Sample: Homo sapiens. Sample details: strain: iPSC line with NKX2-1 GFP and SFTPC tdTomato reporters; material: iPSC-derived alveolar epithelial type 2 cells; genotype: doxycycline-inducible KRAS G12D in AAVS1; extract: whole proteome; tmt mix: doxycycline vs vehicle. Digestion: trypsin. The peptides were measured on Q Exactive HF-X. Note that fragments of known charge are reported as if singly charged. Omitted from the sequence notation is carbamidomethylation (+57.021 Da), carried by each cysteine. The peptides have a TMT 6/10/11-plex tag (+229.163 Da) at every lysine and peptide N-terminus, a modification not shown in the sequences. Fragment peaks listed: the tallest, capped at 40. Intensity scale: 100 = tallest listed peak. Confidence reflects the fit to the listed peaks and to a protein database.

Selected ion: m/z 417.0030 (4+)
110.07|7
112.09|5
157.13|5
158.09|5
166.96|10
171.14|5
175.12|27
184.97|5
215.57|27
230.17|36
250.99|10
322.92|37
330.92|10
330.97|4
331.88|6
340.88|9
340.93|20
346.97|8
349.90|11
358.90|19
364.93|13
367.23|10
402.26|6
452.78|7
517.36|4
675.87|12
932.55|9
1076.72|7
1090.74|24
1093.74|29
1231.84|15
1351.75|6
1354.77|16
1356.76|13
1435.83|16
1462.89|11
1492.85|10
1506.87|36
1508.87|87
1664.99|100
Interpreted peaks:
- y1 +R, 175.12
- y4++ +SNK, 367.23
- b3++ +EKS, 402.26
- b4 +E, 932.55
- y1-NH3, 158.09
- precursor, 1664.99
- imm. R-NH3, 112.09
- tag ion, 230.17
Match: EKSESNKR
Posterior probability: 90%
Matched intensity: 29%; Backbone bonds with an ion: 3 of 7; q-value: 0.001; From protein: Chromobox protein homolog 5 (CBX5, P45973); Species: Homo sapiens; Measured neutral mass: 1663.983 Da; Order not fixed by the main ion series: E1-S3, S5-K7